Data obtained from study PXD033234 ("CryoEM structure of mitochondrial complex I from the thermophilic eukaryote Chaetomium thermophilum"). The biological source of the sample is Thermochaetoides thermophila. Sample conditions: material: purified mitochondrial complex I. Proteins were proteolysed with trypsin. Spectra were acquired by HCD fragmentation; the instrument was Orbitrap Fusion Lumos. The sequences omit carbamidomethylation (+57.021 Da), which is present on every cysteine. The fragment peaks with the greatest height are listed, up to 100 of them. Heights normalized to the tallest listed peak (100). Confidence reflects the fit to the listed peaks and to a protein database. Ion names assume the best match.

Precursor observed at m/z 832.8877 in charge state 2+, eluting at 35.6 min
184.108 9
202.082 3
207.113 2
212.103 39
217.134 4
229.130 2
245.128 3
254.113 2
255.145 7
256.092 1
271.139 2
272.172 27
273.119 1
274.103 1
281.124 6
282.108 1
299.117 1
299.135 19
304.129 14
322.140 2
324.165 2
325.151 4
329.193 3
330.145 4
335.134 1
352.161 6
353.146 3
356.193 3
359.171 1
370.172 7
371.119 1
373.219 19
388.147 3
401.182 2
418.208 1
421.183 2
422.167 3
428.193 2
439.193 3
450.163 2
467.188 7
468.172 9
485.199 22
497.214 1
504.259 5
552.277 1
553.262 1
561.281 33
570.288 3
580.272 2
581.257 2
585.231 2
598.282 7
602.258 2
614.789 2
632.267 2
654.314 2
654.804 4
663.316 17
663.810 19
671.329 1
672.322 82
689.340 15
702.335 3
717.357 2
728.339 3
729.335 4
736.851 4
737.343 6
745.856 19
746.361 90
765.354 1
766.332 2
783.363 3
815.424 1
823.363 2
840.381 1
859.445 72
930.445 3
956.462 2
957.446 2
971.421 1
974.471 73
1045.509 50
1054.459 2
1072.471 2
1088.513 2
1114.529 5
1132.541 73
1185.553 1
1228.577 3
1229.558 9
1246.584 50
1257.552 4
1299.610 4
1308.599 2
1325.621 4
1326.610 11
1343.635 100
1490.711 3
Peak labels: 1343.635 y13; 746.361 y7; 672.322 y13++; 974.471 y9; 1132.541 y11; 859.445 y8; 1045.509 y10; 1246.584 y12; 212.103 int(PN); 561.281 y5; 272.172 y2; 485.199 int(PNSAD); 745.856 y14++; 299.135 int(PNS); 663.810 y13-NH3++; 373.219 y3; 663.316 y13-H2O++; 689.340 y6; 304.129 b3-H2O; 1326.610 y13-NH3; 184.108 int(PN-CO); 1229.558 y12-NH3; 370.172 int(PNSA); 598.282 int(PNSADL); 255.145 y2-NH3; 737.343 y14-NH3++; 281.124 int(PNS-H2O); 504.259 y4; 1114.529 y11-H2O; 736.851 y14-H2O++; 729.335 y7-NH3; 217.134 int(FP-CO); 1325.621 y13-H2O; 245.128 int(FP); 202.082 int(NS); 1228.577 y12-H2O; 388.147 int(NSAD); 356.193 y3-NH3; 1490.711 y14; 322.140 b3; 956.462 y9-H2O; 401.182 b4-H2O; 957.446 y9-NH3; 602.258 b6-H2O; 614.789 y12-H2O++; 274.103 int(SAD); 273.119 int(NSA); 256.092 int(SAD-H2O); 359.171 int(FPN); 671.329 y6-H2O
Candidate: SSFPNSADLGQGMTPR
P(correct): 99%
Mods: none; Theoretical neutral mass: 1663.7624 Da; Mass error: -0.9 ppm; Share of listed intensity explained: 89%; Bonds covered: 13 of 15; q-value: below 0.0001; Species: Chaetomium thermophilum; Precursor neutral mass: 1663.761 Da; Residues whose order the peaks leave open: P15-R16